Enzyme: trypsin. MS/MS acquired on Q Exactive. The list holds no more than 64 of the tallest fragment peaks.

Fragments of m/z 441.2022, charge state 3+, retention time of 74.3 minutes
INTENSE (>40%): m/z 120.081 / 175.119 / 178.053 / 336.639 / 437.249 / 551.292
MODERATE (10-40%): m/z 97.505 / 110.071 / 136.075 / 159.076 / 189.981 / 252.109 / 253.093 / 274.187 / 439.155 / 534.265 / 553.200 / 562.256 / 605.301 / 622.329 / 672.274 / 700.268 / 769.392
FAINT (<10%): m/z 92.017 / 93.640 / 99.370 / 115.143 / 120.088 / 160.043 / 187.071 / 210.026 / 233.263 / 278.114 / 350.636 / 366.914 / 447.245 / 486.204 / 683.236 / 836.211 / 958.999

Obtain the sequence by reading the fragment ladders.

Precursor neutral mass is 1320.585 Da (m/z 441.2022, charge state 3+).

Start at 19.018 (water plus a proton) and follow the y series from the C-terminus:
y1 175.119: +156.101 = R
y2 274.187: +99.068 = V
y3 437.249: +163.062 = Y
y4 551.292: +114.043 = N
y5 622.329: +71.037 = A
y6 769.392: +147.063 = F
Between the last y ion and the whole peptide (MH+): 552.20 = an unread stretch

The b series is read from the N-terminus and starts from a proton (1.007):
b? 187.071: +186.064 = a gap (could be W, or A + D, or E + G, in either order)
b? 439.155: +252.084 = a gap (could be D + H, in either order)
b? 553.200: +114.045 = N
b? 700.268: +147.068 = F

That gives <186.064><252.084>NFANYVR; these steps do not settle the rest.

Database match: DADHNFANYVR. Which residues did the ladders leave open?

The gap of 186.064 is DA, calculated 186.064.
The gap of 252.084 is DH, calculated 252.086.
Its calculated mass is 1320.585 Da, and the precursor gives 1320.585.

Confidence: 99%
Assignments: 175.119 y1, 274.187 y2, 437.249 y3, 551.292 y4, 622.329 y5, 769.392 y6, 187.071 b2, 439.155 b4, 553.200 b5, 700.268 b6, 350.636 b6^2, 534.265 y4-NH3, 605.301 y5-NH3, 683.236 b6-NH3, 159.076 a2, 672.274 a6, 252.109 int. HN, 253.093 int. DH, 278.114 int. NY, 110.071 immonium H, 120.081 immonium F, 136.075 immonium Y